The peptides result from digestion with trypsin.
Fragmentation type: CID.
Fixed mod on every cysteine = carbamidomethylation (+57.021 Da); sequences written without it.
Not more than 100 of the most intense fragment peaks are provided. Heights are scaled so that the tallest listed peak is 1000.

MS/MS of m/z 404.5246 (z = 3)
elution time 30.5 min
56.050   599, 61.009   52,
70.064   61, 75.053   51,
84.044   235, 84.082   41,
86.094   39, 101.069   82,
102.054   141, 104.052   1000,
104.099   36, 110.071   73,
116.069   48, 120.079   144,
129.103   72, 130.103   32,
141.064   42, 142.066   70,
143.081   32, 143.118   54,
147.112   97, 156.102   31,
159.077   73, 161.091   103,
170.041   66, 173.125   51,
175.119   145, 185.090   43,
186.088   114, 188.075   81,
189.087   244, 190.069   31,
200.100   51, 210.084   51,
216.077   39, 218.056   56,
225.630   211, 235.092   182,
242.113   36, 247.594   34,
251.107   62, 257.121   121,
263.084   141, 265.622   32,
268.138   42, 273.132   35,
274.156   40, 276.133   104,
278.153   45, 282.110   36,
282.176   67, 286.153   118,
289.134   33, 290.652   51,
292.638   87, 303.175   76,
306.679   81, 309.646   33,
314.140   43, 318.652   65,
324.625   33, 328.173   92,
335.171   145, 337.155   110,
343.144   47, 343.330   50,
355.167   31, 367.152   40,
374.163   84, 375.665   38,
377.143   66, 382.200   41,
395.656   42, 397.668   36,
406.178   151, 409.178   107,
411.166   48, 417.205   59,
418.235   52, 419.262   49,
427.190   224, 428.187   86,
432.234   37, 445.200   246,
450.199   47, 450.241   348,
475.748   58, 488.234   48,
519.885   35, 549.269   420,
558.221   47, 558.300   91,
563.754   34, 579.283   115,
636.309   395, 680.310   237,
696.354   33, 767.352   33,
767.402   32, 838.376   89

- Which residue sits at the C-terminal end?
  Arginine, written R.

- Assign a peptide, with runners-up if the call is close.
  #1 STGQAMGEFQR: strong

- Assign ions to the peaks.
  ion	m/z
y1	175.119
y2	303.175
y3	450.241
y3^2+	225.630
y4	579.283
y5	636.309
y5^2+	318.652
y6	767.352
y7	838.376
b2	189.087
b4	374.163
b5	445.200
y2-NH3	286.153
y3-H2O	432.234
y5-H2O^2+	309.646
y6-NH3^2+	375.665
b5-H2O	427.190
b6-H2O	558.221
a2	161.091
a5	417.205
internal GQA	257.121
imm. E-H2O	84.044
imm. Q	101.069
imm. E	102.054
imm. M	104.052
imm. F	120.079